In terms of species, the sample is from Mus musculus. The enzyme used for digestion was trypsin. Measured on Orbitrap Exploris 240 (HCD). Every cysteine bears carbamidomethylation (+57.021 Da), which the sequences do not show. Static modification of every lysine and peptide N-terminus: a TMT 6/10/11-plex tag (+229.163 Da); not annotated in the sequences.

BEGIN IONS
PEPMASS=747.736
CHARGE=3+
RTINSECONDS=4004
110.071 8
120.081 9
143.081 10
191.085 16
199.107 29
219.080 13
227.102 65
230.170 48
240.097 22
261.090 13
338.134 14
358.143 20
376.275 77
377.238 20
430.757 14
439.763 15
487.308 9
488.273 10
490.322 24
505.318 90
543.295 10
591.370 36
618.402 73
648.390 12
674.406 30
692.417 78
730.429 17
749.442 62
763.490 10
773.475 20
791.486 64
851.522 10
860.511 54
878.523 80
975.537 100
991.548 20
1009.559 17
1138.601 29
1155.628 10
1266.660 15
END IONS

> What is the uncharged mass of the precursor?
(m/z − 1.00728) × 3 = 2240.186 Da.

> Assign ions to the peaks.
376.28: y(1), 505.32: y(2), 618.40: y(3), 749.44: y(4), 975.54: y(6), 488.27: y(6)²⁺, 377.24: b(1), 490.32: b(2), 591.37: b(3), 692.42: b(4), 791.49: b(5), 878.52: b(6), 1009.56: b(7), 1138.60: b(8), 1266.66: b(9), 487.31: y(2)-H2O, 543.30: y(7)-H2O²⁺, 674.41: b(4)-H2O, 773.48: b(5)-H2O, 860.51: b(6)-H2O, 991.55: b(7)-H2O, 763.49: a(5), 191.09: internal SM-CO, 199.11: internal PE-CO, 219.08: internal SM, 227.10: internal PE, 261.09: internal ME, 358.14: internal PEM, 120.08: imm. F, 230.17: whole tag

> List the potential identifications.
FLTTVSMEQPEMLEK
Conf.: 99%